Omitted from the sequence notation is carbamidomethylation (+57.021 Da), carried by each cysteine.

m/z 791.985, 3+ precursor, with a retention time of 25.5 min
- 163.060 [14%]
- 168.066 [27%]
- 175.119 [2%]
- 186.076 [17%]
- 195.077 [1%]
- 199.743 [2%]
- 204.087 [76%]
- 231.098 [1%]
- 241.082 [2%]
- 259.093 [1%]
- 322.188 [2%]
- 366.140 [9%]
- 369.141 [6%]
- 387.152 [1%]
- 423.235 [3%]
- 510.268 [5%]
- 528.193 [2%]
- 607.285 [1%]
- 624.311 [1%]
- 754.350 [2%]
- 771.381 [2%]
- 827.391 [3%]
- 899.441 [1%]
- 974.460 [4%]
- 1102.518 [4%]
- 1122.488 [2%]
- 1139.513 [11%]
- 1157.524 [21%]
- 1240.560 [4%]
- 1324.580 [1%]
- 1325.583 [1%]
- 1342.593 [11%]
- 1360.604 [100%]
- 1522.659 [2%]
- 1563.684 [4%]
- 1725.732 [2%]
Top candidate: EEQFN[Glycan:HexNAc2Hex5]STFR
Probability correct: 90%
Modifications: an N-glycan of composition HexNAc2Hex5 on N5
Intensity explained: 83%
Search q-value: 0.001
Protein: Immunoglobulin heavy constant gamma 2 (IGHG2, P01859)
Organism: Homo sapiens
Peak labels: [(175.119, "y(1) +R"), (322.188, "y(2) +F"), (423.235, "y(3) +T"), (510.268, "y(4) +S"), (624.311, "y(5) +N"), (771.381, "y(6) +F"), (899.441, "y(7) +Q"), (259.093, "b(2) +EE"), (387.152, "b(3) +Q"), (607.285, "y(5)-NH3"), (754.350, "y(6)-NH3"), (241.082, "b(2)-H2O"), (369.141, "b(3)-H2O"), (231.098, "a(2)"), (168.066, "HexNAc-2H2O"), (186.076, "HexNAc-H2O"), (204.087, "HexNAc"), (366.140, "HexHexNAc"), (528.193, "Hex2HexNAc"), (1157.524, "Y0"), (1360.604, "Y1"), (1563.684, "Y2"), (1725.732, "Y3")]

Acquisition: The sample material stems from Homo sapiens. Sample conditions: strain: U2OS expressing HA-RelA; material: HA-RelA immunoprecipitate from cell lysate; genotype: stable HA-RelA expression; extract: TiO2 phosphopeptide enrichment; medium: DMEM with 10% fetal bovine serum. The protein sample was treated with trypsin for digestion. MS/MS on Q Exactive HF, fragmentation by CID.